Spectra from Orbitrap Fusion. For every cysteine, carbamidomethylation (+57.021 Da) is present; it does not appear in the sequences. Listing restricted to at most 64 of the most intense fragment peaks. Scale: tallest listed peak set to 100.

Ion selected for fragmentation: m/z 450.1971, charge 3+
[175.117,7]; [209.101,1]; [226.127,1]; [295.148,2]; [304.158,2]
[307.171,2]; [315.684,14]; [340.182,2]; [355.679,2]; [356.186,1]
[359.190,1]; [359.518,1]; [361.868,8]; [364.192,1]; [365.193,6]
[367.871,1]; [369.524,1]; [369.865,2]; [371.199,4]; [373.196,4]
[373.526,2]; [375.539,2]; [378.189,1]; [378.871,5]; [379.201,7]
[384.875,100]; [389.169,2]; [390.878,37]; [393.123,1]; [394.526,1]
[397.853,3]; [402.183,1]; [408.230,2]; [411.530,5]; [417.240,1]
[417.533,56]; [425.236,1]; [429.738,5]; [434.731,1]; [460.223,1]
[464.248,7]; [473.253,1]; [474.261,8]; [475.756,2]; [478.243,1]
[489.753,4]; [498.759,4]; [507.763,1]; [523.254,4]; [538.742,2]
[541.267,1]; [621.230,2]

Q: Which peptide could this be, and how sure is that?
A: S(ph)RS(ph)IDRGLER 99%

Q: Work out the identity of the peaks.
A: y1 (175.117), b2-H3PO4 (226.127), y2 (304.158), y5-NH3++ (307.171), y5++ (315.684), y6-H2O++ (364.192), y6++ (373.196), b6-H3PO4++ (389.169), b3-H3PO4 (393.123), y9+++ (394.526), y3 (417.240), parent-H3PO4+++ (417.533), y7++ (429.738), y8-H3PO4++ (464.248), y4 (474.261), b9-H3PO4++ (538.742), b5-H3PO4 (621.230)